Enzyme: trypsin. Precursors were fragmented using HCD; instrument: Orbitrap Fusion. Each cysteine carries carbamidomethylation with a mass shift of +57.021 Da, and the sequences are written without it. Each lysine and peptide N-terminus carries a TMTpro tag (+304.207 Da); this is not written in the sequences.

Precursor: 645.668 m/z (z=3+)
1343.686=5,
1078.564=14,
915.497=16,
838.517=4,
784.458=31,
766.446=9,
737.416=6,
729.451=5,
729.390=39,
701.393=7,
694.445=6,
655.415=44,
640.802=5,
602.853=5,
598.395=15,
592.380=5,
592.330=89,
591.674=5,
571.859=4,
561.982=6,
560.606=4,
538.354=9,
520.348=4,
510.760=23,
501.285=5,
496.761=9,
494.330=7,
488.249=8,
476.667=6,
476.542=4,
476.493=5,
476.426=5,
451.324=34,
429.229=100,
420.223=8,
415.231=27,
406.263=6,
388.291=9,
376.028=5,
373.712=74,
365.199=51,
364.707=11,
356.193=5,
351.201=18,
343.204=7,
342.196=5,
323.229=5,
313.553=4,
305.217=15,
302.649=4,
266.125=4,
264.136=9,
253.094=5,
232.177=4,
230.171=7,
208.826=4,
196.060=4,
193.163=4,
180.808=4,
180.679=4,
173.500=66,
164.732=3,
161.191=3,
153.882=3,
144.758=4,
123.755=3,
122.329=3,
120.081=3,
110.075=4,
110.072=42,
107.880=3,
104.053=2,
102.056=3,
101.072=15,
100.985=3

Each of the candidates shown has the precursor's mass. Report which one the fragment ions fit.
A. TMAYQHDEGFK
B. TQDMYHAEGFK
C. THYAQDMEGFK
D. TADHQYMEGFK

Answer: D
Per candidate, the matched b and y ions number 6 for A, 6 for B, 8 for C and 14 for D.

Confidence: 99%
Peak labels: 429.23 -> b5++, 592.33 -> b3, 365.20 -> b4++, 655.42 -> y3, 110.07 -> imm H, 729.39 -> b4, 451.32 -> y1, 784.46 -> y4, 510.76 -> b6++, 915.50 -> y5, 598.40 -> y2, 101.07 -> imm Q, 305.22 -> tag ion, 1078.56 -> y6, 766.45 -> y4-H2O, 420.22 -> b5-H2O++, 701.39 -> a4, 406.26 -> b1, 1343.69 -> y8, 253.09 -> internal DH, 356.19 -> b4-H2O++, 640.80 -> b8++, 266.13 -> internal HQ, 102.06 -> imm E, 120.08 -> imm F, 104.05 -> imm M